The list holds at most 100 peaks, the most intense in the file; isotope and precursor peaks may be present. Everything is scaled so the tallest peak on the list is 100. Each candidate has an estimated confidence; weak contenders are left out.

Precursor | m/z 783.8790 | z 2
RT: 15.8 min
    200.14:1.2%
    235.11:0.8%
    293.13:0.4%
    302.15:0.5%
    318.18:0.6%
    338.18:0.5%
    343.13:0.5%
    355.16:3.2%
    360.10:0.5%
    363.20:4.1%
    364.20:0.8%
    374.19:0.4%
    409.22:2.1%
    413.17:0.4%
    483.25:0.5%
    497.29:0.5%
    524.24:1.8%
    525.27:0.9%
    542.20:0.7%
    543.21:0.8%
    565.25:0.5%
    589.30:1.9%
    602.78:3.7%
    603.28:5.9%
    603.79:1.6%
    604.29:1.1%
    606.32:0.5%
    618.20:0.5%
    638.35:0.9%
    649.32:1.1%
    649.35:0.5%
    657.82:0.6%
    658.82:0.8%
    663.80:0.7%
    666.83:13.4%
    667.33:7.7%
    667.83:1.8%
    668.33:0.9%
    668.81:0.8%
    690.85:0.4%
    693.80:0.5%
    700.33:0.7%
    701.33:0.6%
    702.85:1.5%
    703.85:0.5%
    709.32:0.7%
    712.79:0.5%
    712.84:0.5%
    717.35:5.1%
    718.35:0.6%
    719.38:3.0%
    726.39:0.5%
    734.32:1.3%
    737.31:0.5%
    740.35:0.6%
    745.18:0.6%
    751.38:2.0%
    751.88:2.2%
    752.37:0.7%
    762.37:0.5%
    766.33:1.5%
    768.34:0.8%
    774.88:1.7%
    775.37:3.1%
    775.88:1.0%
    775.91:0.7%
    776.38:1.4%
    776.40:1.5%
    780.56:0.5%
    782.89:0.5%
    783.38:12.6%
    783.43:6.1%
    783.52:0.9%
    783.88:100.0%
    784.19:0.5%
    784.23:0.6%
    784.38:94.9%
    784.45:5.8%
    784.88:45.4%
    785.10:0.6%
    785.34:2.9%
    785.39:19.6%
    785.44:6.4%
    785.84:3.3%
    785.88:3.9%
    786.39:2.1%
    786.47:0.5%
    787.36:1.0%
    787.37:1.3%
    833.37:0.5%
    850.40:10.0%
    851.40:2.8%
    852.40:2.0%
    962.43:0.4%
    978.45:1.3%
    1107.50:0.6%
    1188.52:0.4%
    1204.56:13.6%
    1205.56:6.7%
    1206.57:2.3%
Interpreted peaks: 409.22: y3+ +SFR; 524.24: y4+ +D; 850.40: y7+ +PQT; 978.45: y8+ +Q; 1107.50: y9+ +E; 1204.56: y10+ +P; 602.78: y10++; 666.83: y11++ +K; 235.11: b2+ +YA; 363.20: b3+ +K; 589.30: b5+ +PE; 717.35: b6+ +Q; 833.37: y7-NH3+; 657.82: y11-H2O++; 700.33: b6-NH3+; 774.88: precursor-H2O++; 775.37: precursor-NH3++; 783.88: precursor++; 355.16: internal PEQ; 483.25: internal KPEQ; 364.20: b3+ M+1; 667.33: y11++ M+1; 667.83: y11++ M+2; 668.33: y11++ M+3; 718.35: b6+ M+1; 775.88: precursor-NH3++ M+1; 776.38: precursor-NH3++ M+2; 784.38: precursor++ M+1; 784.88: precursor++ M+2; 785.39: precursor++ M+3; 851.40: y7+ M+1; 852.40: y7+ M+2; 1205.56: y10+ M+1; 1206.57: y10+ M+2
Shortlist:
1. YAKPEQPQTDSFR 0.99
Modifications: none
Monoisotopic mass: 1565.7474 Da
Cleavages seen: 7 of 12

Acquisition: The material is from Flavobacterium sp. F52. Conditions of this sample: strain: DSM2064 (UW101); material: whole cells; medium: minimal A medium with xyloglucan. The protease used was trypsin. Spectra were acquired on Orbitrap Fusion.